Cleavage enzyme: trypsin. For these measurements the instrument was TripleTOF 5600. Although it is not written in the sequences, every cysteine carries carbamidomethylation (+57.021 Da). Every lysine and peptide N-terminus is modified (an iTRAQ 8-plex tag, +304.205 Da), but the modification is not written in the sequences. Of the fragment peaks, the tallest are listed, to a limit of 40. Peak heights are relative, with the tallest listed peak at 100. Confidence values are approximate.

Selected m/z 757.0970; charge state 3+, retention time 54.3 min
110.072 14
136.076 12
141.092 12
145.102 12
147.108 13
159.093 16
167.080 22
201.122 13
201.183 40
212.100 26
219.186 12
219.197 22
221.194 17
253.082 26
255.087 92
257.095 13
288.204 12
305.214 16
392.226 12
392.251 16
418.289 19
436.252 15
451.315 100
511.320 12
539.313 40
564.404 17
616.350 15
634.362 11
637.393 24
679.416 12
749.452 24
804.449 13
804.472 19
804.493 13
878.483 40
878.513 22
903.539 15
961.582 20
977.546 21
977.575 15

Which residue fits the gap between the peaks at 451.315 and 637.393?
Measured gap 186.078 versus residue mass 186.079: a match to tryptophan (W).

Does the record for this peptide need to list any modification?
No, none to report.

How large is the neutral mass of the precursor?
M = (m/z − 1.00728) × 3 = 2268.269 Da.

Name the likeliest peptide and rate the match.
SFPLEVPSFPNLWK (near certain)

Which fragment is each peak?
451.315 (y1); 637.393 (y2); 961.582 (y5); 392.251 (b1); 539.313 (b2); 749.452 (b4); 878.483 (b5); 977.575 (b6); 511.320 (a2); 159.093 (imm(W)); 305.214 (intact tag)

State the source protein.
Beta-hexosaminidase (Ahy_B09g099560, A0A444XU92), residues 234 to 247.

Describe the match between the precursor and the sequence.
Since the calculated m/z is 757.0995, the error works out to -3.4 ppm.

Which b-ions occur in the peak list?
b1, b2, b4, b5 and b6.